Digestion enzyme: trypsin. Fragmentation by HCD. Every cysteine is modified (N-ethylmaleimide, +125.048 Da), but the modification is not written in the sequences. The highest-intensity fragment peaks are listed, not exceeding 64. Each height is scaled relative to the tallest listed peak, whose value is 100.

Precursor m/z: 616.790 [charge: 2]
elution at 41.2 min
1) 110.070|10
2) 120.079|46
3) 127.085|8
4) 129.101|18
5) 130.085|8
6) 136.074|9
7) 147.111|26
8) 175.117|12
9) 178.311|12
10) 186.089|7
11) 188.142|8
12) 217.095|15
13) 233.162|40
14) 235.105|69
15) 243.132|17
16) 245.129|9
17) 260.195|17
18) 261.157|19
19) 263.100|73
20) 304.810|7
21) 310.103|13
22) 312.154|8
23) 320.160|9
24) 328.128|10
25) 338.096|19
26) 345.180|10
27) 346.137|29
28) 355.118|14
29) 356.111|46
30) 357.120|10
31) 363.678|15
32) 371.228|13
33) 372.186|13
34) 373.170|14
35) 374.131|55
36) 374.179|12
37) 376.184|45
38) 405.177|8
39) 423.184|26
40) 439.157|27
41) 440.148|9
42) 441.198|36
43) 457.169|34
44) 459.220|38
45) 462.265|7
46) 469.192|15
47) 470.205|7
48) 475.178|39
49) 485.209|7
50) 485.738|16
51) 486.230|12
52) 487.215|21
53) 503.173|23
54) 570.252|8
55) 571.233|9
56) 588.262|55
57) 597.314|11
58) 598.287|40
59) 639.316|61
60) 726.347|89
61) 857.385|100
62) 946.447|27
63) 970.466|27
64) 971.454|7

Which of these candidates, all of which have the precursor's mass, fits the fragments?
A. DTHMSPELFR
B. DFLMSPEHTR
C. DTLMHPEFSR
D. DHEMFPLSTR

Candidate B: DFLMSPEHTR.

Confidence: 99%
Ion assignments: 175.117 y1 | 639.316 y5 | 320.160 y5²⁺ | 726.347 y6 | 363.678 y6²⁺ | 857.385 y7 | 970.466 y8 | 485.738 y8²⁺ | 263.100 b2 | 376.184 b3 | 470.205 b8-H2O²⁺ | 235.105 a2 | 110.070 immonium H | 120.079 immonium F